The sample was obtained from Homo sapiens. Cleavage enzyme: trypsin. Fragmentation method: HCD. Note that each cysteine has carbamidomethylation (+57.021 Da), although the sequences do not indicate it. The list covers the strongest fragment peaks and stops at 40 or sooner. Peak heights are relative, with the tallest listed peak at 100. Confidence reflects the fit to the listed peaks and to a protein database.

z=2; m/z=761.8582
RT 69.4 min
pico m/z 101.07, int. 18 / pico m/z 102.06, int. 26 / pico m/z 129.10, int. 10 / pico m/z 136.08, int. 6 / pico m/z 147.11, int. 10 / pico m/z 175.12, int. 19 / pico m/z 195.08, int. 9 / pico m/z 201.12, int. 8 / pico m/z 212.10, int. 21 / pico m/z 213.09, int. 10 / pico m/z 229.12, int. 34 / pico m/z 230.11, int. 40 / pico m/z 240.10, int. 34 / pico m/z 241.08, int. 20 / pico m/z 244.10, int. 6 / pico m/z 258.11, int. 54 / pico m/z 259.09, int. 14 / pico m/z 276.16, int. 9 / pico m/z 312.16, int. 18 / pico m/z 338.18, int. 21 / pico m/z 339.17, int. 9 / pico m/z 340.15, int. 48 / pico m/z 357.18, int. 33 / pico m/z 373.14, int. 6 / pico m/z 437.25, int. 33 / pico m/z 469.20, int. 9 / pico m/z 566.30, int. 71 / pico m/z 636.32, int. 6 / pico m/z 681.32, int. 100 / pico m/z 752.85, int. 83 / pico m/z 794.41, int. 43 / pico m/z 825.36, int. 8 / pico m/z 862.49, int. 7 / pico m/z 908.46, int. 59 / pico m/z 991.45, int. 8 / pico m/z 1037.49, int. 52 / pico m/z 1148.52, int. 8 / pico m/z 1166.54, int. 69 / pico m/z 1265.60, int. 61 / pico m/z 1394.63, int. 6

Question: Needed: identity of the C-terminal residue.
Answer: Arginine, R.

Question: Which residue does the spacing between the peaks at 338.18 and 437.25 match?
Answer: A gap of 99.07 fits valine (V), residue mass 99.07.

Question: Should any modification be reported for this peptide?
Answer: Yes, record deamidation on N8.

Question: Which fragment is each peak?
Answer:
ion	m/z
y5	681.32
parent-H2O 2+	752.85
y4	566.30
y9	1166.54
y10	1265.60
y7	908.46
b2	258.11
y8	1037.49
b3-NH3	340.15
y6	794.41
a2	230.11
int(EV)	229.12
b2-H2O	240.10
b3	357.18
y3	437.25
imm. E	102.06
y2	338.18
b2-NH3	241.08
y1	175.12
a1	101.07
int(EE)	259.09
b4-NH3	469.20
b3-H2O	339.17
y9-H2O	1148.52
b7-NH3	825.36
int(EV-CO)	201.12
y11	1394.63
int(EN)	244.10
imm. Y	136.08
int(EEN)	373.14

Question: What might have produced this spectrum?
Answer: QEVEENLN[Deamidated]EVYR
Estimated confidence: 99%
Other candidates: -

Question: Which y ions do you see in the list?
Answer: y1, y2, y3, y4, y5, y6, y7, y8, y9, y10 and y11.